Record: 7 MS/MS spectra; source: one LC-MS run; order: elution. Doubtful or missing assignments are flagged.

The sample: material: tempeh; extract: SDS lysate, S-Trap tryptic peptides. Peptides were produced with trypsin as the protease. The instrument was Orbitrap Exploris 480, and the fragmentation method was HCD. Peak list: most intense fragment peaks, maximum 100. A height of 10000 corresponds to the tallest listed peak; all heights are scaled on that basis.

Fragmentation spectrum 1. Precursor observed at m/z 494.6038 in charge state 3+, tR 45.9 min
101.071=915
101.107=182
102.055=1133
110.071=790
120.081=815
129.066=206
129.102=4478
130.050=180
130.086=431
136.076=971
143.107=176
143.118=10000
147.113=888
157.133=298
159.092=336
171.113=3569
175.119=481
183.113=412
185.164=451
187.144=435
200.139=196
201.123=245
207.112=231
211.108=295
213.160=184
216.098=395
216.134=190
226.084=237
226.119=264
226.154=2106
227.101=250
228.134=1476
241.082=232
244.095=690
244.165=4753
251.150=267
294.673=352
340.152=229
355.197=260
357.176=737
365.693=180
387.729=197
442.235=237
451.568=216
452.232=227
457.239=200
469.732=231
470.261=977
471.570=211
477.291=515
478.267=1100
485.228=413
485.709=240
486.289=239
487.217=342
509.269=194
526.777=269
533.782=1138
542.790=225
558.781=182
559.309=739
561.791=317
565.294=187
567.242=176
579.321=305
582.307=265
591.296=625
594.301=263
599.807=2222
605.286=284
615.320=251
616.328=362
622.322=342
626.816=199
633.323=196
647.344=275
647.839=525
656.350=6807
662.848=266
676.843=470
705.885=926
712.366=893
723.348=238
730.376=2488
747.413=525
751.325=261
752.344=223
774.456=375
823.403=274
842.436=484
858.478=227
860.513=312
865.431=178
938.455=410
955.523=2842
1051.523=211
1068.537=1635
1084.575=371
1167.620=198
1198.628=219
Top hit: AVLNEPKPYPEPK [0.99]
Modifications: none; Backbone bonds with an ion: 11 of 12
Identified fragments:
101.107  imm K
102.055  imm E
129.102  y1-H2O
130.086  y1-NH3
136.076  imm Y
143.118  a2
147.113  y1
171.113  b2
185.164  internal VL-CO
200.139  internal LN-CO
213.160  internal VL
216.098  internal NE-CO
226.084  internal NE-H2O
226.154  y2-H2O
227.101  internal EP
228.134  internal LN
244.095  internal NE
244.165  y2
355.197  y3-H2O
357.176  y6-NH3(2+)
365.693  y6(2+)
470.261  y4
478.267  y8(2+)
487.217  internal PYPE
509.269  b5-H2O
533.782  y9-H2O(2+)
542.790  y9(2+)
591.296  y10-NH3(2+)
599.807  y10(2+)
615.320  y5-H2O
633.323  y5
647.344  y11-H2O(2+)
647.839  y11-NH3(2+)
656.350  y11(2+)
705.885  y12(2+)
712.366  y6-H2O
730.376  y6
858.478  y7
955.523  y8
1084.575  y9

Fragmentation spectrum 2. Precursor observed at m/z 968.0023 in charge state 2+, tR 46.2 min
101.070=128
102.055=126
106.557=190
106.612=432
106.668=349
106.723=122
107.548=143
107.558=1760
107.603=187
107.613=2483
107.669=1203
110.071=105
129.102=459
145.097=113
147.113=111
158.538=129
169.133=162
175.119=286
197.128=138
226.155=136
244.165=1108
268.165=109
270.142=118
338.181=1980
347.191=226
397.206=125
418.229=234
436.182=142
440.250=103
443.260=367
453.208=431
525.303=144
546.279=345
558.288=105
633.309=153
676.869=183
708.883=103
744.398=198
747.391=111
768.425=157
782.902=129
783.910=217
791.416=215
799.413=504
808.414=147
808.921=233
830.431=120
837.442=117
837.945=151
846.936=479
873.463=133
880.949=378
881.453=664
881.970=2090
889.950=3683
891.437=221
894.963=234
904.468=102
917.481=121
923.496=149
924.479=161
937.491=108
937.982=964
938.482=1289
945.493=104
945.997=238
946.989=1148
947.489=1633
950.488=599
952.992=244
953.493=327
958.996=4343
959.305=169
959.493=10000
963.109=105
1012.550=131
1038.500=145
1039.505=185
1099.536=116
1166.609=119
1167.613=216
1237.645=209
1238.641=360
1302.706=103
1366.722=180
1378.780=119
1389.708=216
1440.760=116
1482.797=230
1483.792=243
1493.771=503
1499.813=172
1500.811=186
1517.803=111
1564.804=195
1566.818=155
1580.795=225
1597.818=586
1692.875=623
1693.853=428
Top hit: TAPVAEKAKDYTLQ[Deamidated]AAEK [0.50]
Identified fragments:
102.055  imm E
129.102  y1-H2O
145.097  a2
147.113  y1
268.165  internal APV
270.142  b3
347.191  y3
397.206  internal PVAE
418.229  y4
440.250  b5
443.260  internal KAKD
525.303  internal PVAEK
768.425  b8
783.910  y14(2+)
830.431  b16(2+)
873.463  y16-NH3(2+)
881.970  y16(2+)
894.963  b17(2+)
917.481  y17(2+)
924.479  y8
958.996  prec-H2O(2+)
959.493  prec-NH3(2+)
1039.505  y9
1238.641  y11
1366.722  y12
1517.803  b14
1566.818  y14

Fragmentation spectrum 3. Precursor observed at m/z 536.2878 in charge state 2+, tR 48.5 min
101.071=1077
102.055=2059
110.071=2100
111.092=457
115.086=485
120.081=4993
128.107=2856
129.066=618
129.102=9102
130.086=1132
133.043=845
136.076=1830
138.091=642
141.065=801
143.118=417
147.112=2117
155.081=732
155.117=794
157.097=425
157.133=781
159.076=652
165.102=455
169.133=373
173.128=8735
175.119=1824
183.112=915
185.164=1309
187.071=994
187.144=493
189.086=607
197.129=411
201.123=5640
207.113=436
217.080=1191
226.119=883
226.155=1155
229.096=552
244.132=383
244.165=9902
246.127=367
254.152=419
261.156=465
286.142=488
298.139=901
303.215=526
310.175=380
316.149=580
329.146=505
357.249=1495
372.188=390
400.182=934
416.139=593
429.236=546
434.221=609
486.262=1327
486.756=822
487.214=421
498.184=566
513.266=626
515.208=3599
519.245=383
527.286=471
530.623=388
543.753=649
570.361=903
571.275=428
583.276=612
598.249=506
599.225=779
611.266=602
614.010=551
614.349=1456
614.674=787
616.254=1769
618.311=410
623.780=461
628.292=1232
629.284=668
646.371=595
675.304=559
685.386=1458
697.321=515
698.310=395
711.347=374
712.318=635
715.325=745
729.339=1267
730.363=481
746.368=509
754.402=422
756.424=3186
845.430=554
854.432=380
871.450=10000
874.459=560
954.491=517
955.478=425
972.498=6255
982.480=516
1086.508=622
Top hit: VTDADNVIPK [0.99]
Modifications: none; Backbone bonds with an ion: 9 of 9
Identified fragments:
129.102  y1-H2O
130.086  y1-NH3
147.112  y1
159.076  internal DA-CO
173.128  a2
183.112  b2-H2O
187.071  internal DA
189.086  internal TD-CO
201.123  b2
217.080  internal TD
226.155  y2-H2O
244.165  y2
298.139  b3-H2O
316.149  b3
329.146  internal DNV
357.249  y3
400.182  internal ADNV
416.139  internal DADN
486.756  y9(2+)
527.286  prec-H2O(2+)
570.361  y5
598.249  b6-H2O
599.225  b6-NH3
616.254  b6
685.386  y6
715.325  b7
756.424  y7
871.450  y8
954.491  y9-H2O
955.478  y9-NH3
972.498  y9

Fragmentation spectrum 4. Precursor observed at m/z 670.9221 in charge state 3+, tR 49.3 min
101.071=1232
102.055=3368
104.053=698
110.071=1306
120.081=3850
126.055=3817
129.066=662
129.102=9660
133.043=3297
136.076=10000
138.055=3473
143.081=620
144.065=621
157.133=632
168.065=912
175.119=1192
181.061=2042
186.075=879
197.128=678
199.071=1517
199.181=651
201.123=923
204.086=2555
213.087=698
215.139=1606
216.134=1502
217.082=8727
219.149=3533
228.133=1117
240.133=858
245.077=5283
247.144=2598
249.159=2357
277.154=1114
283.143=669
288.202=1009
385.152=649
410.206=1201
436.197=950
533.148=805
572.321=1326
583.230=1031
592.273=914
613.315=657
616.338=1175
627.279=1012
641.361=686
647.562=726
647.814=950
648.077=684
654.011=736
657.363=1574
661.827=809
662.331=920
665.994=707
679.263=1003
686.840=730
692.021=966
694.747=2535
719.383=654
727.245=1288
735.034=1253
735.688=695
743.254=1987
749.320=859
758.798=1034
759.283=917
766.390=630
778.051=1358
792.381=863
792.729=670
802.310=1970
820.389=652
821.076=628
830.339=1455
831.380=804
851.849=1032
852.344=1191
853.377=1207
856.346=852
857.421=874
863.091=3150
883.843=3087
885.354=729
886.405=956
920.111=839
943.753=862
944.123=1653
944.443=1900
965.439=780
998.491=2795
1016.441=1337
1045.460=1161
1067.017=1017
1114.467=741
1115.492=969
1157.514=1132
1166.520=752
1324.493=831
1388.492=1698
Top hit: DEYSKPC[Carbamidomethyl]C[Carbamidomethyl]DLC[Carbamidomethyl]M[Oxidation]C[Carbamidomethyl]TR [0.99]
Modifications: carbamidomethylation on C7, carbamidomethylation on C8, carbamidomethylation on C11, oxidation on M12 and carbamidomethylation on C13; Backbone bonds with an ion: 8 of 14
Identified fragments:
102.055  imm E
104.053  imm M
133.043  imm C(cam)
136.076  imm Y
175.119  y1
217.082  a2
245.077  b2
436.197  y3
533.148  internal PC[Carbamidomethyl]C[Carbamidomethyl]D
583.230  y4
679.263  y5-CH4SO
694.747  y10(2+)
758.798  y11(2+)
802.310  y12(2+)
856.346  y6
883.843  y13(2+)
1324.493  y10-CH4SO
1388.492  y10

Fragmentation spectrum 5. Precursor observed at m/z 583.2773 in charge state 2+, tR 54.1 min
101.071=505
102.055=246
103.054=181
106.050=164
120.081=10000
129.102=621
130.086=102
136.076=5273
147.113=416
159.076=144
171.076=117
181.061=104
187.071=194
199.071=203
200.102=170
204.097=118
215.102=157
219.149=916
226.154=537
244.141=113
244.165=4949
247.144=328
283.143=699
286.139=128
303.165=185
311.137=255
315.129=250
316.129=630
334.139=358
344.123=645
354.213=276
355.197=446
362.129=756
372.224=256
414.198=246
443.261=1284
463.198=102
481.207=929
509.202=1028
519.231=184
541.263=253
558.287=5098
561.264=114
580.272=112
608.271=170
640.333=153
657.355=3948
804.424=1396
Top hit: ES[Dehydrated]YFVDAQPK [0.55]; else E[Dehydrated]SYFVDAQPK [0.35]
Same sequence; the site is what is uncertain.
Identified fragments (first sequence):
101.071  imm Q
102.055  a1
120.081  imm F
129.102  y1-H2O
130.086  y1-NH3
136.076  imm Y
147.113  y1
159.076  internal DA-CO
171.076  a2
181.061  b2-H2O
187.071  internal DA
199.071  b2
200.102  internal AQ
215.102  internal VD
219.149  internal FV-CO
226.154  y2-H2O
244.165  y2
247.144  internal FV
283.143  internal YF-CO
286.139  internal VDA
311.137  internal YF
315.129  internal DAQ
334.139  a3
344.123  b3-H2O
354.213  y3-H2O
355.197  y3-NH3
372.224  y3
414.198  internal VDAQ
443.261  y4
481.207  a4
509.202  b4
541.263  y5-NH3
558.287  y5
580.272  a5
608.271  b5
640.333  y6-NH3
657.355  y6
804.424  y7

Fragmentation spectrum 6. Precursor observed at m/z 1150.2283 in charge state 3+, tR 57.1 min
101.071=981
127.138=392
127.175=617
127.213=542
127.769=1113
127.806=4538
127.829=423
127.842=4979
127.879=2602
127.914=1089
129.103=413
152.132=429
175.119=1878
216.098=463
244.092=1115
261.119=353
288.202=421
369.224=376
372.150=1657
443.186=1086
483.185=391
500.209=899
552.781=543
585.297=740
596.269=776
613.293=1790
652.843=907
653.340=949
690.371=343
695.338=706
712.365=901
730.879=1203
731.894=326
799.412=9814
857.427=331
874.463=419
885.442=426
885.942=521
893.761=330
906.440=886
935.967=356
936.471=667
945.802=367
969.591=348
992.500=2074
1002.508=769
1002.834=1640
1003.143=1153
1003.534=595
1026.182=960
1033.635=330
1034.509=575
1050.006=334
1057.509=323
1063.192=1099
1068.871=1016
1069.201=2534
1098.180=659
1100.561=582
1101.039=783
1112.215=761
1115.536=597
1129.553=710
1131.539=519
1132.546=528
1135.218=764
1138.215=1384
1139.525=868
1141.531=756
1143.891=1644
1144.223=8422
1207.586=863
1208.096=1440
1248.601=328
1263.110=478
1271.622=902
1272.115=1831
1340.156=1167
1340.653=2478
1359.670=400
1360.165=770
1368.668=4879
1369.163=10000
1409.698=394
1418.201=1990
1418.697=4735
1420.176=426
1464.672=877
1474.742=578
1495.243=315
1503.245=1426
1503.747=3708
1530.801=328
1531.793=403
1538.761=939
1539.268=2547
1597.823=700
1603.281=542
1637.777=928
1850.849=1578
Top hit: NEQAGLVGHQDVTDITGDHGVTVTETTFHGRR at M+1 [0.99]
Modifications: none; Backbone bonds with an ion: 20 of 31
Identified fragments:
101.071  imm Q
175.119  y1
216.098  a2
244.092  b2
372.150  b3
443.186  b4
483.185  b5-NH3
500.209  b5
552.781  y9(2+)
585.297  a6
596.269  b6-NH3
613.293  b6
652.843  y11(2+)
653.340  y11(2+) M+1
695.338  b7-NH3
712.365  b7
730.879  y13(2+)
799.412  y14(2+)
857.427  y7-NH3
874.463  y7
885.442  y16(2+)
885.942  y16(2+) M+1
906.440  b9
935.967  y17(2+)
936.471  y17(2+) M+1
992.500  y18(2+)
1026.182  y29(3+)
1034.509  b10
1050.006  y19(2+)
1068.871  y30(3+)
1069.201  y30(3+) M+1
1100.561  y20(2+)
1131.539  b11-H2O
1132.546  b11-H2O M+1
1143.891  prec-H2O(3+)
1144.223  prec-NH3(3+)
1207.586  y22(2+)
1208.096  y22(2+) M+1
1248.601  b12
1263.110  y23-NH3(2+)
1271.622  y23(2+)
1272.115  y23(2+) M+1
1340.156  y24(2+)
1340.653  y24(2+) M+1
1359.670  y25-H2O(2+)
1360.165  y25-NH3(2+)
1368.668  y25(2+)
1369.163  y25(2+) M+1
1409.698  y26-NH3(2+)
1418.201  y26(2+)
1418.697  y26(2+) M+1
1464.672  b14
1474.742  y27(2+)
1503.245  y28(2+)
1503.747  y28(2+) M+1
1538.761  y29(2+)
1539.268  y29(2+) M+1
1597.823  y14
1850.849  b18

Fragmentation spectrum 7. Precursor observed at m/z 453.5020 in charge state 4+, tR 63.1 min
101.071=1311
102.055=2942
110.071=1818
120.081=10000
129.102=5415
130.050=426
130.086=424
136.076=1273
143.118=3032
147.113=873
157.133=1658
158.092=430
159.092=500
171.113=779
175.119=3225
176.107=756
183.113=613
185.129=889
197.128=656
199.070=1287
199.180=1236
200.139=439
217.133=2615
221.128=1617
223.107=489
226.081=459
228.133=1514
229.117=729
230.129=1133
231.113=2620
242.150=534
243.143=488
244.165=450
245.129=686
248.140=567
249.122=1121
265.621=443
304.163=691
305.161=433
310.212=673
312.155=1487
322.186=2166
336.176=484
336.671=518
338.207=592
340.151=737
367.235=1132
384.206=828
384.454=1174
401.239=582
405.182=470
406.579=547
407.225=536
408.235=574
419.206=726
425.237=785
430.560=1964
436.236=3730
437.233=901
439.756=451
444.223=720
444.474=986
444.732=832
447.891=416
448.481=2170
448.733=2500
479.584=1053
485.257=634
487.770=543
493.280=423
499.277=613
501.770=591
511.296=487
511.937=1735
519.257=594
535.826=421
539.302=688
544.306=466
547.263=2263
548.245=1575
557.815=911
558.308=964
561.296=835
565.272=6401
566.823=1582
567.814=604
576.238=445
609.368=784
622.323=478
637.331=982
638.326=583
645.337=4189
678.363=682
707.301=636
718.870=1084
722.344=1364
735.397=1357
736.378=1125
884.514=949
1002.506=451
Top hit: FTEKSKLLQGIENFR at M+1 [0.99]
Modifications: none; Backbone bonds with an ion: 7 of 14
Identified fragments:
101.071  imm Q
102.055  imm E
120.081  imm F
158.092  y1-NH3
175.119  y1
221.128  a2
231.113  b2-H2O
249.122  b2
305.161  y2-NH3
322.186  y2
406.579  y10(3+)
419.206  y3-NH3
436.236  y3
547.263  y4-H2O
548.245  y4-NH3
557.815  b10-H2O(2+)
558.308  b10-NH3(2+)
565.272  y4
566.823  b10(2+)
678.363  y5